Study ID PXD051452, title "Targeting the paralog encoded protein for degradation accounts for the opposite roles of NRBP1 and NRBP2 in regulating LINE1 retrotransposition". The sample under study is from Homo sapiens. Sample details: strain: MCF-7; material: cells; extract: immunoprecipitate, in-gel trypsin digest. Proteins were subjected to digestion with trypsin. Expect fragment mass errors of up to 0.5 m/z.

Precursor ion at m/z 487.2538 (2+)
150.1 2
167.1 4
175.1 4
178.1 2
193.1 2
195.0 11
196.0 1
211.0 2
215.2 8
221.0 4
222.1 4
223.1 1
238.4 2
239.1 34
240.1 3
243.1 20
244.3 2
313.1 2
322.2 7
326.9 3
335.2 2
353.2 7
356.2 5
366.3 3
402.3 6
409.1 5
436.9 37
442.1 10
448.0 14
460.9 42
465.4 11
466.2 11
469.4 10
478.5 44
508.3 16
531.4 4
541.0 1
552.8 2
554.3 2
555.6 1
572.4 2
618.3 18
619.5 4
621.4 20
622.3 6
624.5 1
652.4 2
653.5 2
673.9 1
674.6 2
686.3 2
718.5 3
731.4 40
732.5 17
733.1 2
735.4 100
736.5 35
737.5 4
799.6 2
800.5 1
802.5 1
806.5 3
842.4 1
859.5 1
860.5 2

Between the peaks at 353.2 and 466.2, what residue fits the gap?
The separation is 113.0, consistent with leucine or isoleucine (L/I) at residue mass 113.1.

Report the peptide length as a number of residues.
It contains 7 residues.

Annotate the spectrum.
y1 175.1 | a2 211.0 | b2-H2O 221.0 | b2 239.1 | y2 322.2 | b3-H2O 335.2 | b3 353.2 | y6++ 436.9 | b4 466.2 | p-H2O++ 478.5 | y3 508.3 | y4 621.4 | y4 isotope 622.3 | b5 652.4 | y5 735.4 | y5 isotope 736.5

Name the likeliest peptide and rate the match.
- THNLWFR [firm]

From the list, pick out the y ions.
y1, y2, y3, y4, y5 and y6.